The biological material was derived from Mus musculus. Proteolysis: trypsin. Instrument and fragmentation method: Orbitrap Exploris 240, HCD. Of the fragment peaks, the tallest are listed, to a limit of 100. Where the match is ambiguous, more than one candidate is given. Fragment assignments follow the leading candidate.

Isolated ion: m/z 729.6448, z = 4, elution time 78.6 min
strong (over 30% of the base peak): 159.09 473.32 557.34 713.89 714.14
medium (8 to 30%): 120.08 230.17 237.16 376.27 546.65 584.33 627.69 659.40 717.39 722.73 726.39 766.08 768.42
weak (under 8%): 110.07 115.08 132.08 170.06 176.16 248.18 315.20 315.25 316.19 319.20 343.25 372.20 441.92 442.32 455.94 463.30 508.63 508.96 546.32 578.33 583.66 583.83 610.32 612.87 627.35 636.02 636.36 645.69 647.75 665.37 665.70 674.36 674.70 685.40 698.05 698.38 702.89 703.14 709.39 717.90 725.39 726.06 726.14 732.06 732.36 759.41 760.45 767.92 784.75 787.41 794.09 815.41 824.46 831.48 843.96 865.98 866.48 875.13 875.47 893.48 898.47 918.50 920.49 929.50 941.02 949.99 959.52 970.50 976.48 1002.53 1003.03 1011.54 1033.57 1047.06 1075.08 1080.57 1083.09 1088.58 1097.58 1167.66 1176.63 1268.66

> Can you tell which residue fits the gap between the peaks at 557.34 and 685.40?
Taking the difference yields 128.06, in agreement with glutamine (Q), residue mass 128.06.

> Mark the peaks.
| m/z | ion |
|---|---|
| 376.27 | y1 |
| 473.32 | y2 |
| 237.16 | y2++ |
| 659.40 | y3 |
| 760.45 | y4 |
| 831.48 | y5 |
| 918.50 | y6 |
| 343.25 | b1 |
| 442.32 | b2 |
| 557.34 | b3 |
| 685.40 | b4 |
| 583.83 | b8++ |
| 767.92 | b11-NH3++ |
| 824.46 | b12-NH3++ |
| 315.25 | a1 |
| 725.39 | precursor-NH3++++ |
| 159.09 | immonium W |
| 230.17 | whole tag |
| 584.33 | b8++ isotope |
| 768.42 | b11-NH3++ isotope |

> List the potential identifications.
1) [TMT6plex]-IVDQIRPDRQTLM[Oxidation]WSATWPK[TMT6plex] [0.99]

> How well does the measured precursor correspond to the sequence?
The calculated m/z is 729.6546, so the error is -13.4 ppm.

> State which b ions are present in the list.
b1, b2, b3, b4 and b8.

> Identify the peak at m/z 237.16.
m/z: 237.16 | Ion: y2++ | Description: the last 2 residues (PK), charge 2+

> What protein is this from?
Probable ATP-dependent RNA helicase DDX5 (Ddx5, Q61656), residues 265 to 284; number of other genes with the same peptide: 1.